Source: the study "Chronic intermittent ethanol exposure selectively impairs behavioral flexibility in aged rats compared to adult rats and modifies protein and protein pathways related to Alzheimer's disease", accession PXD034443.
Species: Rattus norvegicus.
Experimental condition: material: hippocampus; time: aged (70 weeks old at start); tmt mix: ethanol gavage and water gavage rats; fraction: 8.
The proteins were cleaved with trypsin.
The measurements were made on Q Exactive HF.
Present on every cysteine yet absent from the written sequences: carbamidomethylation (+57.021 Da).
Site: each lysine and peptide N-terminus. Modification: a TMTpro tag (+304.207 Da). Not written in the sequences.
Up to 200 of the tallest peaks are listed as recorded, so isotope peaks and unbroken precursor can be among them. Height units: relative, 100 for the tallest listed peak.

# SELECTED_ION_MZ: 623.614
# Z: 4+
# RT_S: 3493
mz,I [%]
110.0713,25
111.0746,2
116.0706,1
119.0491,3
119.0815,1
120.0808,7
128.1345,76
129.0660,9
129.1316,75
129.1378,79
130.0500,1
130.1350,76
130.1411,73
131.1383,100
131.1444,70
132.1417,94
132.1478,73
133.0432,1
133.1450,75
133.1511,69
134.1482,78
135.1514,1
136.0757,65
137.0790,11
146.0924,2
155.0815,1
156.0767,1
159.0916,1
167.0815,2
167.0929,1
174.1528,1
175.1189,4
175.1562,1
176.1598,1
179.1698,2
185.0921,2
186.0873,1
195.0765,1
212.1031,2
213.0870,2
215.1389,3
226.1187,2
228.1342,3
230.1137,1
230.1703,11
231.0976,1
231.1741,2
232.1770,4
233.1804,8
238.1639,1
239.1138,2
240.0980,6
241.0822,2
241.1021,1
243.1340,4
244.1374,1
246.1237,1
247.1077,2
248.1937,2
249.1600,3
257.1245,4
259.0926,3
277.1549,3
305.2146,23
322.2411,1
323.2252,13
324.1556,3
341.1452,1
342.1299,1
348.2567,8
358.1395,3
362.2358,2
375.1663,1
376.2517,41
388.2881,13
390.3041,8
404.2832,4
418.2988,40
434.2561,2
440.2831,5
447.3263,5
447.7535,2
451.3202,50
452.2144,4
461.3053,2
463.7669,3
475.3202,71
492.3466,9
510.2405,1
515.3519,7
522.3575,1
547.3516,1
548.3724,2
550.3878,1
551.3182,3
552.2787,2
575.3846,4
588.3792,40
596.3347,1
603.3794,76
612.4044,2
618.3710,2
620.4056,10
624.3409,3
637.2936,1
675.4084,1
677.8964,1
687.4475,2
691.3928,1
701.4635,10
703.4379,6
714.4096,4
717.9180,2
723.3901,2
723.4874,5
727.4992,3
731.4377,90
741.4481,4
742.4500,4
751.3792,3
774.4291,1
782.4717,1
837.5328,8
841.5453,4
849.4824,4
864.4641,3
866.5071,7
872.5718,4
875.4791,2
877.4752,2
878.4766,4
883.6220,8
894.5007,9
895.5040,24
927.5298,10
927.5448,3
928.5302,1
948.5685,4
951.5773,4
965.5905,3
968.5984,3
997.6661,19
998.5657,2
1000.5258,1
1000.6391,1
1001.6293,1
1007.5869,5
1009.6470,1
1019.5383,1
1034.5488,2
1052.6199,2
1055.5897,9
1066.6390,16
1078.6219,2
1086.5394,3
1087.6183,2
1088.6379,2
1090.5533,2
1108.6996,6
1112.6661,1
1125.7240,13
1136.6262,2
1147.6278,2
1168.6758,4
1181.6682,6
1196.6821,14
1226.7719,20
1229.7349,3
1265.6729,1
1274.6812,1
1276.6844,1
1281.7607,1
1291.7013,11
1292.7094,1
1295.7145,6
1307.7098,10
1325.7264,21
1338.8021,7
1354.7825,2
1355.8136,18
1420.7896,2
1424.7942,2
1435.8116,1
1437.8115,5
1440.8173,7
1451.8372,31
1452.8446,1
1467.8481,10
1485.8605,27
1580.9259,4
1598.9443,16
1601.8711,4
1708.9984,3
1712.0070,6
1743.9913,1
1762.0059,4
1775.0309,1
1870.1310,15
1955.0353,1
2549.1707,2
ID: AVQQYLEETQNKK [0.99]
Modifications: only the fixed ones | Chemical formula: C92[13C]21H186N22[15N]6O33 | Intensity explained: 69% | Cleavages seen: 12 of 12
Interpreted peaks: reporter ion = 128.13, reporter ion = 129.13, reporter ion = 129.14, reporter ion = 130.14, reporter ion = 130.14, reporter ion = 131.14, reporter ion = 131.14, reporter ion = 132.14, reporter ion = 132.15, reporter ion = 133.15, reporter ion = 133.15, reporter ion = 134.15, reporter ion = 135.15, imm. Y = 136.08, imm. Y iso1 = 137.08, TQ-H2O internal = 212.10, ET-H2O internal = 213.09, LE-CO internal = 215.14, VQ internal = 228.13, TQ internal = 230.11, ET internal = 231.10, EE-H2O internal = 241.08, LE internal = 243.13, LE internal iso1 = 244.14, YL-CO internal = 249.16, QQ internal = 257.12, EE internal = 259.09, YL internal = 277.15, whole tag = 305.21, a1 = 348.26, b1 = 376.25, a2 = 447.33, y1 = 451.32, b2 = 475.32, NK internal = 547.35, a3 = 575.38, b3 = 603.38, QNK internal = 675.41, a4 = 703.44, b4-NH3 = 714.41, b4 = 731.44, a5 = 866.51, b5-NH3 = 877.48, y2 = 883.62, b5 = 894.50, y3 = 997.67, b6 = 1007.59, y4-NH3 = 1108.70, y4 = 1125.72, b7 = 1136.63, y5 = 1226.77, b8 = 1265.67, y6 = 1355.81, y8-NH3 = 1580.93, y9-NH3 = 1743.99